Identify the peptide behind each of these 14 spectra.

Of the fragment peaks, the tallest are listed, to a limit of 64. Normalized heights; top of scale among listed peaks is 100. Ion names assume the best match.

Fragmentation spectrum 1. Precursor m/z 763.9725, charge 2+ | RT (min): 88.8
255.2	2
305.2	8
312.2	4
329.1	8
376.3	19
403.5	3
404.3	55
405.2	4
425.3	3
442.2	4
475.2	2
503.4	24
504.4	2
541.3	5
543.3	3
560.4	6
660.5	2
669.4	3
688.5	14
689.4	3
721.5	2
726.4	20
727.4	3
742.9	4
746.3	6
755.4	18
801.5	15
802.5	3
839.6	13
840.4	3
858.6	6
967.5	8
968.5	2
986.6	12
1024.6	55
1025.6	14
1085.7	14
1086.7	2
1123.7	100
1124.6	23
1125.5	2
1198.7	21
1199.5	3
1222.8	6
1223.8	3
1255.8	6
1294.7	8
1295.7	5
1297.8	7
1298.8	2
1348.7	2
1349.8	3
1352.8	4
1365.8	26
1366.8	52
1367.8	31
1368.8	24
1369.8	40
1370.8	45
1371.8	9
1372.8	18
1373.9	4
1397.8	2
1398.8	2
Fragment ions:
| m/z | ion |
|---|---|
| 329.1 | y3 +GPR |
| 442.2 | y4 +L |
| 541.3 | y5 +V |
| 669.4 | y6 +Q |
| 726.4 | y7 +G |
| 839.6 | y8 +L |
| 967.5 | y9 +Q |
| 1024.6 | y10 +G |
| 1123.7 | y11 +V |
| 404.3 | b1 +(tmtpro)-V |
| 503.4 | b2 +V |
| 560.4 | b3 +G |
| 688.5 | b4 +Q |
| 801.5 | b5 +L |
| 858.6 | b6 +G |
| 986.6 | b7 +Q |
| 1085.7 | b8 +V |
| 1198.7 | b9 +L |
| 1255.8 | b10 +G |
| 1352.8 | b11 +P |
| 255.2 | y2-17 |
| 312.2 | y3-17 |
| 425.3 | y4-17 |
| 376.3 | a1 |
| 660.5 | a4 |
| 405.2 | b1 iso1 |
| 504.4 | b2 iso1 |
| 689.4 | b4 iso1 |
| 727.4 | y7 iso1 |
| 802.5 | b5 iso1 |
| 840.4 | y8 iso1 |
| 968.5 | y9 iso1 |
| 1025.6 | y10 iso1 |
| 1086.7 | b8 iso1 |
| 1124.6 | y11 iso1 |
Call: (tmtpro)-VVGQLGQVLGPR (very strong, 99%)
Modified residues: a TMTpro tag on the N-terminus
Precursor mass error: +2.6 ppm
Precursor neutral mass: 1525.930 Da

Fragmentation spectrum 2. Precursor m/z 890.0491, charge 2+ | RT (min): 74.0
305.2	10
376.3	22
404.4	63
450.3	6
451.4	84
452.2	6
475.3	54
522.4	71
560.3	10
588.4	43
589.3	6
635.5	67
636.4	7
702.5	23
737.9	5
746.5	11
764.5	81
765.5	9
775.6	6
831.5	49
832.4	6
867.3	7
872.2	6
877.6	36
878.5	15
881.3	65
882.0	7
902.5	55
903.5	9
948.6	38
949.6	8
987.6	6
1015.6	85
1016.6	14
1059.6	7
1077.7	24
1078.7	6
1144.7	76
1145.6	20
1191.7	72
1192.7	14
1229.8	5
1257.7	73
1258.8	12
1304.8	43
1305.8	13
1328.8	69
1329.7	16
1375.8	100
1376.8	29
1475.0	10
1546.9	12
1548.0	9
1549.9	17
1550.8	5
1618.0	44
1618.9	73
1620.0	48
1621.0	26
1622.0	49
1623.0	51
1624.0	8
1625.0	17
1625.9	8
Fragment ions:
| m/z | ion |
|---|---|
| 451.4 | y1 +K(tmtpro) |
| 522.4 | y2 +A |
| 635.5 | y3 +L |
| 764.5 | y4 +E |
| 877.6 | y5 +I |
| 948.6 | y6 +A |
| 1077.7 | y7 +E |
| 1191.7 | y8 +N |
| 1304.8 | y9 +I |
| 1375.8 | y10 +A |
| 404.4 | b1 +(tmtpro)-V |
| 475.3 | b2 +A |
| 588.4 | b3 +I |
| 702.5 | b4 +N |
| 831.5 | b5 +E |
| 902.5 | b6 +A |
| 1015.6 | b7 +I |
| 1144.7 | b8 +E |
| 1257.7 | b9 +L |
| 1328.8 | b10 +A |
| 746.5 | y4-18 |
| 1059.6 | y7-18 |
| 376.3 | a1 |
| 560.3 | a3 |
| 987.6 | a7 |
| 1229.8 | a9 |
| 881.3 | precursor-18^2+ |
| 882.0 | precursor-17^2+ |
| 452.2 | y1 iso1 |
| 589.3 | b3 iso1 |
| 636.4 | y3 iso1 |
| 765.5 | y4 iso1 |
| 832.4 | b5 iso1 |
| 878.5 | y5 iso1 |
| 903.5 | b6 iso1 |
| 949.6 | y6 iso1 |
| 1016.6 | b7 iso1 |
| 1078.7 | y7 iso1 |
| 1145.6 | b8 iso1 |
| 1192.7 | y8 iso1 |
| 1258.8 | b9 iso1 |
| 1305.8 | y9 iso1 |
| 1329.7 | b10 iso1 |
| 1376.8 | y10 iso1 |
Call: (tmtpro)-VAINEAIELAK(tmtpro) (very strong, 99%)
Modified residues: a TMTpro tag on the N-terminus and a TMTpro tag on K11
Precursor mass error: +2.1 ppm
Precursor neutral mass: 1778.084 Da

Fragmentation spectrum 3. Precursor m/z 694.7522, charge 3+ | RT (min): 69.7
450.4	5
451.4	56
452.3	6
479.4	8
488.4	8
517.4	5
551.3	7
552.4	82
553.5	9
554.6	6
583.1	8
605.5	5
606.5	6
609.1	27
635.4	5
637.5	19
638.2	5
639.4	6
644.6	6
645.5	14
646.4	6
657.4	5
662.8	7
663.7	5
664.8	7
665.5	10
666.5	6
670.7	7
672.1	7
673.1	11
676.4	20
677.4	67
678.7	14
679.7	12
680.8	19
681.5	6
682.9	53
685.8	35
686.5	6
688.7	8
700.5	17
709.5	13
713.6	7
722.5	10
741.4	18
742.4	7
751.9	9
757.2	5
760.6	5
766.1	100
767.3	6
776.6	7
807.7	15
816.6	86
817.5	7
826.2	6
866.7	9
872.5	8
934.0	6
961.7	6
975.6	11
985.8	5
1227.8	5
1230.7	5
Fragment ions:
| m/z | ion |
|---|---|
| 451.4 | y1 +K(tmtpro) |
| 552.4 | y2 +T |
| 665.5 | y3 +I |
| 722.5 | y4 +G |
| 866.7 | y6 +GS |
| 975.6 | b7 |
| 488.4 | b7^2+ |
| 609.1 | b9^2+ +QI |
| 637.5 | b10^2+ +G |
| 680.8 | b11^2+ +S |
| 709.5 | b12^2+ +G |
| 766.1 | b13^2+ +I |
| 816.6 | b14^2+ +T |
| 479.4 | b7-18^2+ |
| 700.5 | b12-18^2+ |
| 807.7 | b14-18^2+ |
| 452.3 | y1 iso1 |
| 553.5 | y2 iso1 |
| 666.5 | y3 iso1 |
Call: (tmtpro)-TAVGQTIQIGSGITK(tmtpro) (strong, 90%)
Modified residues: a TMTpro tag on the N-terminus and a TMTpro tag on K15
Precursor mass error: +0.3 ppm
Precursor neutral mass: 2081.235 Da

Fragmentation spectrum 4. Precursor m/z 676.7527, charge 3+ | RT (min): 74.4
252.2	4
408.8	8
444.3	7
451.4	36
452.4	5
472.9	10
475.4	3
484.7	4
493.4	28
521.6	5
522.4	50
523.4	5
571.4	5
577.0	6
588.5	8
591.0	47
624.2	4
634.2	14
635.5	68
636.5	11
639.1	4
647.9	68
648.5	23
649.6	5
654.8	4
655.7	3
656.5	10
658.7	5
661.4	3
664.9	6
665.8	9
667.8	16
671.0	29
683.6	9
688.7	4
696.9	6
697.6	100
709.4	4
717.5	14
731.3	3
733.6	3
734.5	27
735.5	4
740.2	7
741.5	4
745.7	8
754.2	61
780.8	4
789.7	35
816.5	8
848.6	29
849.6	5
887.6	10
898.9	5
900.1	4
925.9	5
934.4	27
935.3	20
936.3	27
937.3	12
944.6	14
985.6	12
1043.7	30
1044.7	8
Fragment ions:
| m/z | ion |
|---|---|
| 451.4 | y1 +K(tmtpro) |
| 522.4 | y2 +A |
| 635.5 | y3 +L |
| 734.5 | y4 +V |
| 848.6 | y5 +N |
| 985.6 | y6 +H |
| 493.4 | y6^2+ |
| 656.5 | y10^2+ |
| 475.4 | b2 +(tmtpro)-AV |
| 588.5 | b3 +L |
| 717.5 | b4 +E |
| 816.5 | b5 +V |
| 408.8 | b5^2+ |
| 887.6 | b6 +A |
| 944.6 | b7 +G |
| 472.9 | b7^2+ |
| 1043.7 | b8 +V |
| 591.0 | b9^2+ +H |
| 647.9 | b10^2+ +N |
| 697.6 | b11^2+ +V |
| 754.2 | b12^2+ +L |
| 789.7 | b13^2+ +A |
| 671.0 | precursor-18^3+ |
| 452.4 | y1 iso1 |
| 523.4 | y2 iso1 |
| 636.5 | y3 iso1 |
| 735.5 | y4 iso1 |
| 849.6 | y5 iso1 |
| 1044.7 | b8 iso1 |
Call: (tmtpro)-AVLEVAGVHNVLAK(tmtpro) (very strong, 99%)
Modified residues: a TMTpro tag on the N-terminus and a TMTpro tag on K14
Precursor mass error: -1.3 ppm
Precursor neutral mass: 2027.236 Da

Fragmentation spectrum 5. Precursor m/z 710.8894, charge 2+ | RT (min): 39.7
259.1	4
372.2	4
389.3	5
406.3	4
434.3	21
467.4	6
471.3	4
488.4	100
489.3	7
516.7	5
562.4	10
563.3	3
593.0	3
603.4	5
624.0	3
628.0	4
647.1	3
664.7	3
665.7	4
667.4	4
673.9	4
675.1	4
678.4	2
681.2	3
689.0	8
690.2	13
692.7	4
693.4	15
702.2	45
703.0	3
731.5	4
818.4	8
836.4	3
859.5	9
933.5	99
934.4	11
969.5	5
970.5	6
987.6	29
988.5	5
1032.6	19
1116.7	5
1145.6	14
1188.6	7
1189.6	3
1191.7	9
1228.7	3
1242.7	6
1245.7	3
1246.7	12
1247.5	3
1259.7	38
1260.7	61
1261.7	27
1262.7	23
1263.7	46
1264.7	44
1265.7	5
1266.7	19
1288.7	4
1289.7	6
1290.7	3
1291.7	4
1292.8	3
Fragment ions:
| m/z | ion |
|---|---|
| 389.3 | y3 +ITR |
| 488.4 | y4 +V |
| 603.4 | y5 +D |
| 731.5 | y6 +Q |
| 859.5 | y7 +Q |
| 987.6 | y8 +Q |
| 434.3 | b1 +(tmtpro)-E |
| 562.4 | b2 +Q |
| 818.4 | b4 +QQ |
| 933.5 | b5 +D |
| 1032.6 | b6 +V |
| 1145.6 | b7 +I |
| 1246.7 | b8 +T |
| 259.1 | y2-17 |
| 372.2 | y3-17 |
| 471.3 | y4-17 |
| 969.5 | y8-18 |
| 970.5 | y8-17 |
| 1228.7 | b8-18 |
| 406.3 | a1 |
| 702.2 | precursor-18^2+ |
| 489.3 | y4 iso1 |
| 563.3 | b2 iso1 |
| 934.4 | b5 iso1 |
| 988.5 | y8 iso1 |
Call: (tmtpro)-EQQQDVITR (very strong, 99%)
Modified residues: a TMTpro tag on the N-terminus
Precursor mass error: +0.0 ppm
Precursor neutral mass: 1419.764 Da

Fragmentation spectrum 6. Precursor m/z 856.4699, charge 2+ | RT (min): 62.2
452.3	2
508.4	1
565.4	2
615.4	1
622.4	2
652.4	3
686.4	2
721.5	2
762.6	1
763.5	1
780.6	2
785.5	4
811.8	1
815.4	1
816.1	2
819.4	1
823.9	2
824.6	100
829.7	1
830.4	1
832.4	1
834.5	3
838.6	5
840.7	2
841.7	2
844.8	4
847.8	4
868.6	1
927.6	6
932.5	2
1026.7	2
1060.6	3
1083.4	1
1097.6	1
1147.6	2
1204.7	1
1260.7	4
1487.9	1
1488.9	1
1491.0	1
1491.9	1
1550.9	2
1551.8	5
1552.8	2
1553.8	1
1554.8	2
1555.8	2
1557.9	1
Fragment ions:
| m/z | ion |
|---|---|
| 508.4 | y2 +GK(tmtpro) |
| 565.4 | y3 +G |
| 652.4 | y4 +S |
| 780.6 | y5 +Q |
| 927.6 | y6 +F |
| 1026.7 | y7 +V |
| 1260.7 | y9 +YA |
| 785.5 | b4 |
| 932.5 | b5 +F |
| 1060.6 | b6 +Q |
| 1147.6 | b7 +S |
Call: (tmtpro)-M(ox)YAVFQSGGK(tmtpro) (very strong, 99%)
Modified residues: a TMTpro tag on the N-terminus, oxidation on M1 and a TMTpro tag on K10
Precursor mass error: -0.5 ppm
Precursor neutral mass: 1710.925 Da

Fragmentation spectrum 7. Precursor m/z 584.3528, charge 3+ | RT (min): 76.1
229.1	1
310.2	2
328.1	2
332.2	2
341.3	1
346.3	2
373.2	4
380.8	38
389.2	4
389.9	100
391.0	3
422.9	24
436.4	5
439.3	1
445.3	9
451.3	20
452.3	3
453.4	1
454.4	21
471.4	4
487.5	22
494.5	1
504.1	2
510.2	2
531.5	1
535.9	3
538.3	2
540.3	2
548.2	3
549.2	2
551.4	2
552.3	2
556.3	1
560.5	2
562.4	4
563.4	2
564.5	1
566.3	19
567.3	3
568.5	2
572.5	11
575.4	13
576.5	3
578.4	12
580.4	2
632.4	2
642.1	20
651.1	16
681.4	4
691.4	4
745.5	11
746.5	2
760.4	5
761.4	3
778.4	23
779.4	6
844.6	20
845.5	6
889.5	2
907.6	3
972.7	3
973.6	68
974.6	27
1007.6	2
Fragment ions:
| m/z | ion |
|---|---|
| 451.3 | y1 +K(tmtpro) |
| 580.4 | y2 +E |
| 681.4 | y3 +T |
| 778.4 | y4 +P |
| 389.9 | y4^2+ |
| 907.6 | y5 +E |
| 454.4 | y5^2+ |
| 504.1 | y6^2+ +V |
| 560.5 | y7^2+ +I |
| 632.4 | b3 +(tmtpro)-LVD |
| 745.5 | b4 +I |
| 844.6 | b5 +V |
| 422.9 | b5^2+ |
| 973.6 | b6 +E |
| 487.5 | b6^2+ |
| 535.9 | b7^2+ +P |
| 651.1 | b9^2+ +TE |
| 562.4 | y2-18 |
| 760.4 | y4-18 |
| 445.3 | y5-18^2+ |
| 551.4 | y7-18^2+ |
| 642.1 | b9-18^2+ |
| 578.4 | precursor-18^3+ |
| 452.3 | y1 iso1 |
| 563.4 | y2-18 iso1 |
| 746.5 | b4 iso1 |
| 779.4 | y4 iso1 |
| 845.5 | b5 iso1 |
| 974.6 | b6 iso1 |
Call: (tmtpro)-LVDIVEPTEK(tmtpro) (very strong, 99%)
Modified residues: a TMTpro tag on the N-terminus and a TMTpro tag on K10
Precursor mass error: -0.4 ppm
Precursor neutral mass: 1750.037 Da

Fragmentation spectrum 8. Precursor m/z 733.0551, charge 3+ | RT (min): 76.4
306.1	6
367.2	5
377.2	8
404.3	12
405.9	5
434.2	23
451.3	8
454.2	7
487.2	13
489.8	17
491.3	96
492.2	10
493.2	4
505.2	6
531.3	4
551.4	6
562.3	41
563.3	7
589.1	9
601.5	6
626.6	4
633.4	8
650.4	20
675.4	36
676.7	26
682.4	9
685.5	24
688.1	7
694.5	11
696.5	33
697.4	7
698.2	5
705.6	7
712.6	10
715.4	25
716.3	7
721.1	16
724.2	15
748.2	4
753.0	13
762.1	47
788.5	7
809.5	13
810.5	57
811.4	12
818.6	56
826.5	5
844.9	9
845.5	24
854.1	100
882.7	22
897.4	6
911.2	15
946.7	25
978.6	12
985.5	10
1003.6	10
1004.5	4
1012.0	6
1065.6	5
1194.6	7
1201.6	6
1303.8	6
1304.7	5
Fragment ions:
| m/z | ion |
|---|---|
| 306.1 | y2 +MR |
| 377.2 | y3 +A |
| 434.2 | y4 +G |
| 491.3 | y5 +G |
| 562.3 | y6 +A |
| 675.4 | y7 +I |
| 788.5 | y8 +I |
| 845.5 | y9 +G |
| 1003.6 | y11 +GT |
| 694.5 | y15^2+ |
| 897.4 | y18^2+ +FMQ |
| 404.3 | b1 +(tmtpro)-V |
| 551.4 | b2 +F |
| 682.4 | b3 +M |
| 810.5 | b4 +Q |
| 978.6 | b6 +PA |
| 489.8 | b6^2+ |
| 1065.6 | b7 +S |
| 1194.6 | b8 +E |
| 626.6 | b9^2+ +G |
| 676.7 | b10^2+ +T |
| 705.6 | b11^2+ +G |
| 762.1 | b12^2+ +I |
| 818.6 | b13^2+ +I |
| 854.1 | b14^2+ +A |
| 882.7 | b15^2+ +G |
| 911.2 | b16^2+ +G |
| 946.7 | b17^2+ +A |
| 1012.0 | b18^2+ +M |
| 985.5 | y11-18 |
| 1201.6 | y13-18 |
| 685.5 | y15-18^2+ |
| 696.5 | b11-18^2+ |
| 753.0 | b12-18^2+ |
| 809.5 | b13-18^2+ |
| 844.9 | b14-18^2+ |
| 492.2 | y5 iso1 |
| 563.3 | y6 iso1 |
| 811.4 | b4 iso1 |
| 1004.5 | y11 iso1 |
Call: (tmtpro)-VFMQPASEGTGIIAGGAMR (very strong, 99%)
Modified residues: a TMTpro tag on the N-terminus
Precursor mass error: +3.6 ppm
Precursor neutral mass: 2196.143 Da

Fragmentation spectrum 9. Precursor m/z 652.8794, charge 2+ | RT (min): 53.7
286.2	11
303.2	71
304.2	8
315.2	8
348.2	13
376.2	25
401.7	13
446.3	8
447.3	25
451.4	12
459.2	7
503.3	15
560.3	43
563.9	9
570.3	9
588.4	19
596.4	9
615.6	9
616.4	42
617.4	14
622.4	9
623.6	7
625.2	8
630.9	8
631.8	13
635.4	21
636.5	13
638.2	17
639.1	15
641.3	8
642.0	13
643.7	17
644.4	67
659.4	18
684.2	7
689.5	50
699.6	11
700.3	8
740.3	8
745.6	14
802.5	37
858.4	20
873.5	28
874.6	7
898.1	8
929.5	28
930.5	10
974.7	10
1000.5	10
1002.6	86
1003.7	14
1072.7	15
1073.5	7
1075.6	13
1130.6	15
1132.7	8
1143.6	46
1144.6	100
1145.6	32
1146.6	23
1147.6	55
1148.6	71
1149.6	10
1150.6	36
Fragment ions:
| m/z | ion |
|---|---|
| 303.2 | y2 +QR |
| 503.3 | y4 +AE |
| 616.4 | y5 +L |
| 858.4 | y7 +LE |
| 929.5 | y8 +A |
| 376.2 | b1 +(tmtpro)-A |
| 447.3 | b2 +A |
| 560.3 | b3 +L |
| 689.5 | b4 +E |
| 802.5 | b5 +L |
| 873.5 | b6 +A |
| 1002.6 | b7 +E |
| 1130.6 | b8 +Q |
| 348.2 | a1 |
| 617.4 | y5 iso1 |
| 874.6 | b6 iso1 |
| 930.5 | y8 iso1 |
| 1003.7 | b7 iso1 |
Call: (tmtpro)-AALELAEQR (very strong, 99%)
Modified residues: a TMTpro tag on the N-terminus
Precursor mass error: +1.7 ppm
Precursor neutral mass: 1303.744 Da

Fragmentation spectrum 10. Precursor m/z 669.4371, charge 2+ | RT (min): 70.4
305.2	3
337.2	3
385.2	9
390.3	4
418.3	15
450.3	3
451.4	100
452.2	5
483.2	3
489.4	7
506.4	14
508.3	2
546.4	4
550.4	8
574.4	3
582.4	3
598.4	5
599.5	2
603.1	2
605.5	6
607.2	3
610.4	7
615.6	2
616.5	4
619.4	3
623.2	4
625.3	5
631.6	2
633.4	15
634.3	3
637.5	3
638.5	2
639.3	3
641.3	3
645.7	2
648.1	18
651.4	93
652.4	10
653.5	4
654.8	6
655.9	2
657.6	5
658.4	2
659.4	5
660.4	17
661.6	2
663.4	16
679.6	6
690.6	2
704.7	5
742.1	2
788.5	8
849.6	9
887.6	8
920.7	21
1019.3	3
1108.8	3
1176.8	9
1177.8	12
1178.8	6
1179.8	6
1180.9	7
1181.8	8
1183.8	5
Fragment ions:
| m/z | ion |
|---|---|
| 451.4 | y1 +K(tmtpro) |
| 550.4 | y2 +V |
| 679.6 | y3 +E |
| 849.6 | y5 +GL |
| 920.7 | y6 +A |
| 418.3 | b1 +(tmtpro)-I |
| 489.4 | b2 +A |
| 546.4 | b3 +G |
| 659.4 | b4 +L |
| 788.5 | b5 +E |
| 887.6 | b6 +V |
| 390.3 | a1 |
| 660.4 | precursor-18^2+ |
| 452.2 | y1 iso1 |
Call: (tmtpro)-IAGLEVK(tmtpro) (strong, 95%)
Modified residues: a TMTpro tag on the N-terminus and a TMTpro tag on K7
Precursor mass error: +1.6 ppm
Precursor neutral mass: 1336.860 Da

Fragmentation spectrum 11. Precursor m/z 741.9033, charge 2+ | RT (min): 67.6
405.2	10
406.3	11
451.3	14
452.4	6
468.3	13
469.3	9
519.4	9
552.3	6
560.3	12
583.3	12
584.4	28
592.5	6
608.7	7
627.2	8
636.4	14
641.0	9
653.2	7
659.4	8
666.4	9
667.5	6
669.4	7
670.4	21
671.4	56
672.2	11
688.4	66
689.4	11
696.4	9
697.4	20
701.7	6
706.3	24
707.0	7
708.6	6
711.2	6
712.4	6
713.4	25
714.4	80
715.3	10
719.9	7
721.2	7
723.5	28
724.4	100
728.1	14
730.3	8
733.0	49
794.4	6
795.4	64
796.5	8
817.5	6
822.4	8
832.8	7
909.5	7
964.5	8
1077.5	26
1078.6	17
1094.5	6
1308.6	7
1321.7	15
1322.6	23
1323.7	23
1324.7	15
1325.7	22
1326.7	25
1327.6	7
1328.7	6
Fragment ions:
| m/z | ion |
|---|---|
| 405.2 | y3 +MVR |
| 688.4 | y6 +PGE |
| 817.5 | y7 +E |
| 964.5 | y8 +F |
| 1077.5 | y9 +L |
| 406.3 | b1 +(tmtpro)-T |
| 519.4 | b2 +L |
| 666.4 | b3 +F |
| 795.4 | b4 +E |
| 1308.6 | b9 |
| 670.4 | y6-18 |
| 671.4 | y6-17 |
| 733.0 | precursor-18^2+ |
| 672.2 | y6-17 iso1 |
| 689.4 | y6 iso1 |
| 796.5 | b4 iso1 |
Call: (tmtpro)-TLFEPGEMVR (very strong, 99%)
Modified residues: a TMTpro tag on the N-terminus
Precursor mass error: +3.2 ppm
Precursor neutral mass: 1481.792 Da

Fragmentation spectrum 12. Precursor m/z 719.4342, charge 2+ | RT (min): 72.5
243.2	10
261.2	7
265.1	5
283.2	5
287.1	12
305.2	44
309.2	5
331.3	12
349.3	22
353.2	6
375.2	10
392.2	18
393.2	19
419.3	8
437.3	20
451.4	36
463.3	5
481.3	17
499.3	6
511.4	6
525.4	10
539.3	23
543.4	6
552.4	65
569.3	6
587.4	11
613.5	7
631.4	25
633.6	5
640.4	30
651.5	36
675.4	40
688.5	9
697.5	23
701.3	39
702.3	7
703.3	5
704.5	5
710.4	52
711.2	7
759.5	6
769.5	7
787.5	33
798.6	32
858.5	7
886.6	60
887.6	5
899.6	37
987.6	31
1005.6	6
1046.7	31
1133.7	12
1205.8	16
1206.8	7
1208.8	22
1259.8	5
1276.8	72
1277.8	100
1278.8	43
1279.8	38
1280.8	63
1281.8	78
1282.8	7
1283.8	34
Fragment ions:
| m/z | ion |
|---|---|
| 451.4 | y1 +K(tmtpro) |
| 552.4 | y2 +T |
| 651.5 | y3 +V |
| 798.6 | y4 +F |
| 899.6 | y5 +T |
| 1046.7 | y6 +F |
| 392.2 | b1 +(tmtpro)-S |
| 539.3 | b2 +F |
| 640.4 | b3 +T |
| 787.5 | b4 +F |
| 886.6 | b5 +V |
| 987.6 | b6 +T |
| 633.6 | y3-18 |
| 769.5 | b4-18 |
| 511.4 | a2 |
| 759.5 | a4 |
| 858.5 | a5 |
| 710.4 | precursor-18^2+ |
| 887.6 | b5 iso1 |
Call: (tmtpro)-SFTFVTK(tmtpro) (very strong, 99%)
Modified residues: a TMTpro tag on the N-terminus and a TMTpro tag on K7
Precursor mass error: +1.0 ppm
Precursor neutral mass: 1436.854 Da

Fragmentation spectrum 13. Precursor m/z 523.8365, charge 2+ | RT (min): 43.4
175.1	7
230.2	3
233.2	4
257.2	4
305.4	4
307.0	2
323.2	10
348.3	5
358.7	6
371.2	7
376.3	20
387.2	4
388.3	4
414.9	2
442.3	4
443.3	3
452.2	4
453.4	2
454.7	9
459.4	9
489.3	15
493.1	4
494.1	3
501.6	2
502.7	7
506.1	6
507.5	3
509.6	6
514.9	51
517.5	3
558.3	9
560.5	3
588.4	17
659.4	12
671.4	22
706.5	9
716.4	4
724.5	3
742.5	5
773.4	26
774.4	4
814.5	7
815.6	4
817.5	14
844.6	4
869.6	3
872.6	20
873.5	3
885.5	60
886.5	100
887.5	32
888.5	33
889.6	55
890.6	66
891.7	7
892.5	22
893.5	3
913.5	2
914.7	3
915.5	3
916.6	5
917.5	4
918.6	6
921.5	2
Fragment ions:
| m/z | ion |
|---|---|
| 175.1 | y1 +R |
| 388.3 | y4 +GGV |
| 459.4 | y5 +A |
| 230.2 | y5^2+ |
| 558.3 | y6 +V |
| 671.4 | y7 +L |
| 376.3 | b1 +(tmtpro)-A |
| 489.3 | b2 +L |
| 588.4 | b3 +V |
| 659.4 | b4 +A |
| 716.4 | b5 +G |
| 773.4 | b6 +G |
| 872.6 | b7 +V |
| 257.2 | y2-17 |
| 371.2 | y4-17 |
| 442.3 | y5-17 |
| 348.3 | a1 |
| 560.5 | a3 |
| 514.9 | precursor-18^2+ |
| 774.4 | b6 iso1 |
| 873.5 | b7 iso1 |
Call: (tmtpro)-ALVAGGVR (very strong, 99%)
Modified residues: a TMTpro tag on the N-terminus
Precursor mass error: +1.5 ppm
Precursor neutral mass: 1045.658 Da

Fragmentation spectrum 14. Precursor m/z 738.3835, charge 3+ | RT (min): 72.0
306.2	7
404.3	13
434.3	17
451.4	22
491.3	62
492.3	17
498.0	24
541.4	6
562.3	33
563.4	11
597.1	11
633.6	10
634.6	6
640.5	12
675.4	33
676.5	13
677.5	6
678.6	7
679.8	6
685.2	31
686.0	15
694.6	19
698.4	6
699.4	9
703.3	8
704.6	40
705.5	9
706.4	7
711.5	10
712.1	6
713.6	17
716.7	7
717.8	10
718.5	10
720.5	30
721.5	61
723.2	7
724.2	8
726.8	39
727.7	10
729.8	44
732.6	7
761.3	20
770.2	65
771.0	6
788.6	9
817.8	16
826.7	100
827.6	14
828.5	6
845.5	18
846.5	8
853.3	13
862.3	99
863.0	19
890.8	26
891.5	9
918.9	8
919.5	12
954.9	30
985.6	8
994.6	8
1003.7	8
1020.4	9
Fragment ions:
| m/z | ion |
|---|---|
| 306.2 | y2 +MR |
| 434.3 | y4 +GA |
| 491.3 | y5 +G |
| 562.3 | y6 +A |
| 675.4 | y7 +I |
| 788.6 | y8 +I |
| 845.5 | y9 +G |
| 1003.7 | y11 +GT |
| 694.6 | y15^2+ |
| 404.3 | b1 +(tmtpro)-V |
| 698.4 | b3 +FM(ox) |
| 994.6 | b6 +QPA |
| 685.2 | b10^2+ |
| 713.6 | b11^2+ +G |
| 770.2 | b12^2+ +I |
| 826.7 | b13^2+ +I |
| 862.3 | b14^2+ +A |
| 890.8 | b15^2+ +G |
| 918.9 | b16^2+ +G |
| 954.9 | b17^2+ +A |
| 985.6 | y11-18 |
| 704.6 | b11-18^2+ |
| 732.6 | precursor-18^3+ |
| 492.3 | y5 iso1 |
| 563.4 | y6 iso1 |
| 676.5 | y7 iso1 |
| 846.5 | y9 iso1 |
Call: (tmtpro)-VFM(ox)QPASEGTGIIAGGAMR (very strong, 99%)
Modified residues: a TMTpro tag on the N-terminus and oxidation on M3
Precursor mass error: -0.8 ppm
Precursor neutral mass: 2212.129 Da

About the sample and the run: Digestion was done with trypsin. Acquisition details: instrument Orbitrap Fusion Lumos, fragmentation CID. Fragments were measured at unit resolution, so match them within 0.5 m/z.